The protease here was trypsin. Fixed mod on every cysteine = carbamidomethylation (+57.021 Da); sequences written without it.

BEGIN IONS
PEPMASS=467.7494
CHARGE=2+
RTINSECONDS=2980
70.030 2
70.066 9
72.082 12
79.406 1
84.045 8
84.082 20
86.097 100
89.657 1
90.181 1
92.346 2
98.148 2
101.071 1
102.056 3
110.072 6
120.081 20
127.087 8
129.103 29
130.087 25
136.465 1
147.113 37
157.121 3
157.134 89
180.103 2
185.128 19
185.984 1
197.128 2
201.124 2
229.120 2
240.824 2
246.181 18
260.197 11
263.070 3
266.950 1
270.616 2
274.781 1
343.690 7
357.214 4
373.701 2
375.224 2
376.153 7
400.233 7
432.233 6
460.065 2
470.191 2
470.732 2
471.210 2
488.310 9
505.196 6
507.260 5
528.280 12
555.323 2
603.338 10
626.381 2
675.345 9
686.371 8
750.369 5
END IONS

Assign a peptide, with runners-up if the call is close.
ALM(ox)DLEVK [99%]

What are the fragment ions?
72.082 imm(V); 84.045 imm(E-H2O); 84.082 imm(K-NH3); 86.097 imm(L/I); 102.056 imm(E); 129.103 y1-H2O; 130.087 y1-NH3; 147.113 y1; 157.134 a2; 185.128 b2; 201.124 int. DL-CO; 229.120 int. DL; 246.181 y2; 263.070 int. M(ox)D; 357.214 y3-H2O; 375.224 y3; 376.153 int. LM(ox)D; 400.233 y7-CH4SO++; 432.233 y7++; 488.310 y4; 505.196 int. M(ox)DLE; 603.338 y5; 686.371 y6-CH4SO; 750.369 y6

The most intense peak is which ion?
The signal at m/z 86.097 is annotated imm(L/I): the immonium ion of leucine or isoleucine.

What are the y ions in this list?
y1, y2, y3, y4, y5, y6 and y7.